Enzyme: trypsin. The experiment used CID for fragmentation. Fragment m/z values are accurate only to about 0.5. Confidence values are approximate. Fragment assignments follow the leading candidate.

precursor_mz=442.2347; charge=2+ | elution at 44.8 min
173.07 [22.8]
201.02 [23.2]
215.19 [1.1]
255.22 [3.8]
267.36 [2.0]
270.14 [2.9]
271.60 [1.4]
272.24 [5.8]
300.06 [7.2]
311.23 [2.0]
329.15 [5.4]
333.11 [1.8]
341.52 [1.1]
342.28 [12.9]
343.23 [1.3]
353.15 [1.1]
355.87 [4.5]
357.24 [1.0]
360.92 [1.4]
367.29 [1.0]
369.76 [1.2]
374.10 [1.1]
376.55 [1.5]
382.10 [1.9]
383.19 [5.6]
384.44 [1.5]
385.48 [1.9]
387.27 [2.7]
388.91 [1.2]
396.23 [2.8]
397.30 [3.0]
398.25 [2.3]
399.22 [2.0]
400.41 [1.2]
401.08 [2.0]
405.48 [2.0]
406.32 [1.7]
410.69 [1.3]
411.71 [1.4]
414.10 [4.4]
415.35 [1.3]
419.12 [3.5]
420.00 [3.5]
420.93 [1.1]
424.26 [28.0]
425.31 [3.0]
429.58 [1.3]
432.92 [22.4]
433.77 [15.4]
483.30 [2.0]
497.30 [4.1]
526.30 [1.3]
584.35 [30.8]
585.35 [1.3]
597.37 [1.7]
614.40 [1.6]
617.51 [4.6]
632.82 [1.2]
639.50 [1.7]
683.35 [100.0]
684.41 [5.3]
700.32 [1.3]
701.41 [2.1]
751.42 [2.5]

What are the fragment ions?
{"y2+": 270.14, "y3+": 383.19, "y4+": 497.30, "y5+": 584.35, "y6+": 683.35, "y6++": 342.28, "b2+": 201.02, "b3+": 300.06, "b4+": 387.27, "b7+": 751.42, "b5-H2O+": 483.30, "a2+": 173.07, "a3+": 272.24, "precursor-H2O++": 432.92, "y5+ isotope": 585.35, "y6+ isotope": 684.41}

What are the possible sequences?
1. SIVSNIHN | near certain, 99%

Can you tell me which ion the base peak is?
m/z: 683.35 | Ion: y6+ | Description: the last 6 residues (VSNIHN), charge 1+

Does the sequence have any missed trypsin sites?
Zero.